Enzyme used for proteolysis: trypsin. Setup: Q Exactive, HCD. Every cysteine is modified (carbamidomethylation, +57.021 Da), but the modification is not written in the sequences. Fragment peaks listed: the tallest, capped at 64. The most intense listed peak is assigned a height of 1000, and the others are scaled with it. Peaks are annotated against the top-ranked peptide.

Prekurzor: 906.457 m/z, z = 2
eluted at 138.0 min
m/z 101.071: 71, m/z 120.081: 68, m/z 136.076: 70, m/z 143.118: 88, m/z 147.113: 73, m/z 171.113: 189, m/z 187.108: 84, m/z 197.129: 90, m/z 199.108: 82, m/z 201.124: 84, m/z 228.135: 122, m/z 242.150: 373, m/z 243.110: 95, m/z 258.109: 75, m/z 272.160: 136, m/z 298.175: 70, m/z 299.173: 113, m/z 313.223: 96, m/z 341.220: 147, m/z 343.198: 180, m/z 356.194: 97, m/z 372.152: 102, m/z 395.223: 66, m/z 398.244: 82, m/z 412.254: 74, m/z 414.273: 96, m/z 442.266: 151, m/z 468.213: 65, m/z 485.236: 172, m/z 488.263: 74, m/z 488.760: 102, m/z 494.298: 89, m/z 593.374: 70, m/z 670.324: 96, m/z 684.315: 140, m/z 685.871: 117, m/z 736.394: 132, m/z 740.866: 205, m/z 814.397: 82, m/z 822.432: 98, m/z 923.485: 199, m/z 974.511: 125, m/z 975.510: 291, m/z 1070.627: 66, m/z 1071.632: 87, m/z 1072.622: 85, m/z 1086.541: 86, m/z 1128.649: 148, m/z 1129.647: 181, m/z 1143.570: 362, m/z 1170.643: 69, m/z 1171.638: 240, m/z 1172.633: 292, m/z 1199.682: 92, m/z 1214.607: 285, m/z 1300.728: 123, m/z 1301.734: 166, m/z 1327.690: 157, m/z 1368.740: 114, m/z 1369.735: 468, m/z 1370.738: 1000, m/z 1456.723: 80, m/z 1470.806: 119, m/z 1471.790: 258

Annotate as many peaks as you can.
147.113: y1+, 494.298: y4+, 822.432: y8+, 923.485: y9+, 1086.541: y10+, 1143.570: y11+, 1214.607: y12+, 1327.690: y13+, 1456.723: y14+, 228.135: b2+, 356.194: b3+, 485.236: b4+, 468.213: b4-NH3+, 242.150: int. LAG, 372.152: int. NQE, 101.071: Imm-Q, 120.081: Imm-F, 136.076: Imm-Y

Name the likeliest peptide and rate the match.
INQELAGYTGGDVSFLK
Reliability: 90%

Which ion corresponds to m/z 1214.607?
Peak at m/z 1214.607, assigned y12+: the last 12 residues (AGYTGGDVSFLK), charge 1+.

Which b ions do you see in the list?
b2, b3 and b4.

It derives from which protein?
Sorting and assembly machinery component 50 homolog A (samm50a, Q803G5, Danio rerio), residues 281 to 297; the same sequence is also encoded elsewhere (other genes: 1).

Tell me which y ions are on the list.
y1, y4, y8, y9, y10, y11, y12, y13 and y14.